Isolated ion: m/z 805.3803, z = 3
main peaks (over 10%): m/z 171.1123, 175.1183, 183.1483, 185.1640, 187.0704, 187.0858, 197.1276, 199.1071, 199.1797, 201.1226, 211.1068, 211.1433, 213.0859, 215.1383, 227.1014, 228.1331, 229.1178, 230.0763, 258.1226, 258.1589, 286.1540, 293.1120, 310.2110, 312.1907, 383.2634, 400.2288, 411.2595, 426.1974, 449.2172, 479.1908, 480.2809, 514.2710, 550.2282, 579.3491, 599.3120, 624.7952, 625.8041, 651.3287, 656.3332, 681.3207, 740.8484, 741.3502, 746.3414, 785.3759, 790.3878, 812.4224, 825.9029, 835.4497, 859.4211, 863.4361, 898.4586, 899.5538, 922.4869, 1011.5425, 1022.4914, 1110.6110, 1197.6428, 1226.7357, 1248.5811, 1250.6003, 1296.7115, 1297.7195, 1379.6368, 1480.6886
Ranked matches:
* VWYEWAVTEPAC(cam)SAIHNPAGR (high)
Mods: carbamidomethylation on C12 | Chemical formula: C109H156N30O31S | Theoretical neutral mass: 2413.1273 Da | Precursor error: -3.4 ppm | Explained intensity: 38% | Bonds covered: 13 of 20 | Source protein: Protein arginine N-methyltransferase 5 (PRMT5, A0A671X2I3) | Location: 605-625 | Precursor neutral mass: 2413.119 Da
Fragment ions: y12 at 1250.6003; y12++ at 625.8041; b2 at 286.1540; a2 at 258.1589; y6 at 651.3287; y4 at 400.2288; y14++ isotope at 741.3502; y14++ at 740.8484; y14 at 1480.6886; int(WYE) at 479.1908; y1 at 175.1183; y9 at 922.4869; y5 at 514.2710; y15++ at 790.3878; y13 at 1379.6368; y16++ at 825.9029; y13-H2O++ at 681.3207; int(YEWA) at 550.2282; y8 at 835.4497; b3 at 449.2172

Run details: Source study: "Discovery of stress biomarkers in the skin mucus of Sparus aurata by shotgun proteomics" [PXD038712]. Origin (species): Sparus aurata. The sample: material: skin mucus; treatment: hypoxia. Digestion enzyme: trypsin. Run on Q Exactive.